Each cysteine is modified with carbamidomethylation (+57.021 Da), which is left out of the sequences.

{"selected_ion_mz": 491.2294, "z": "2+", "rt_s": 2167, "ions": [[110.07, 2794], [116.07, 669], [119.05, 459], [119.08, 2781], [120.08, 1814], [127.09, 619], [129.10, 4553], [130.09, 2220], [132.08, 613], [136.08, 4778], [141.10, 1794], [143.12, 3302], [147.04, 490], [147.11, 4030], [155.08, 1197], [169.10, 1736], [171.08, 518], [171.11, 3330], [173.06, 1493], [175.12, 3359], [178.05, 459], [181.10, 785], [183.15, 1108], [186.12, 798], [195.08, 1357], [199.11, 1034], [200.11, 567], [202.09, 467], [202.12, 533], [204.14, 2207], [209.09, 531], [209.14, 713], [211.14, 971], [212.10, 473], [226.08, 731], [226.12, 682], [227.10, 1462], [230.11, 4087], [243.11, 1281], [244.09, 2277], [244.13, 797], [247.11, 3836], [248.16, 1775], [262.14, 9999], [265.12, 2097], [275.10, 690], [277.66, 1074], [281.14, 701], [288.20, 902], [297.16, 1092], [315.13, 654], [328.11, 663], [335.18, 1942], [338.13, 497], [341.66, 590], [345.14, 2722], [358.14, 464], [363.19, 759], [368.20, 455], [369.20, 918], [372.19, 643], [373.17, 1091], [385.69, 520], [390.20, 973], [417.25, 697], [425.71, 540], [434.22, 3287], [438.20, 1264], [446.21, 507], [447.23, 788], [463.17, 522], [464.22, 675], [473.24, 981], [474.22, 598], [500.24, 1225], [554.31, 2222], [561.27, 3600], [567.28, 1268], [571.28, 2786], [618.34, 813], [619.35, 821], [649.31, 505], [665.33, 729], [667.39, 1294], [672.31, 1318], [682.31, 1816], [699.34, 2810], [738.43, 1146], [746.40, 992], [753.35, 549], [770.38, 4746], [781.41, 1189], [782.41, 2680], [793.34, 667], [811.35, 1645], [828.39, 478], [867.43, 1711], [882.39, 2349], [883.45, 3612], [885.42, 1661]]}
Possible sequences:
- VAEN[+0.9840]GFDTK, firm, 99%
Elemental formula: C42H64N10O17
Calculated mass: 980.4451 Da
Precursor mass error: -0.9 ppm
Matched intensity: 19%
Protein match: Phenoloxidase-activating factor 2 (A0A8R2M6P2)
Location: 415-423
Taxon: Bombyx mori
Stretches of unproven order: G5-D7
Peak identities:
imm F: 120.08
y1-H2O: 129.10
y1-NH3: 130.09
a2: 143.12
y1: 147.11
b2: 171.11
y2: 248.16
y5: 567.28
y6: 682.31
y7-H2O: 793.34
y7: 811.35
y8: 882.39

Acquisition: The material is from Bombyx mori. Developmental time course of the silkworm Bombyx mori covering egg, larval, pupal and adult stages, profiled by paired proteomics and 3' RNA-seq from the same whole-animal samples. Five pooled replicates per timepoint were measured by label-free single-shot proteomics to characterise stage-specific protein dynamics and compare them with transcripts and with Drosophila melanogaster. Sample conditions: material: whole animal; time: pupa, day 3 post-pupation; stage: pupa. The digesting enzyme was trypsin. Setup: Orbitrap Exploris 480, HCD.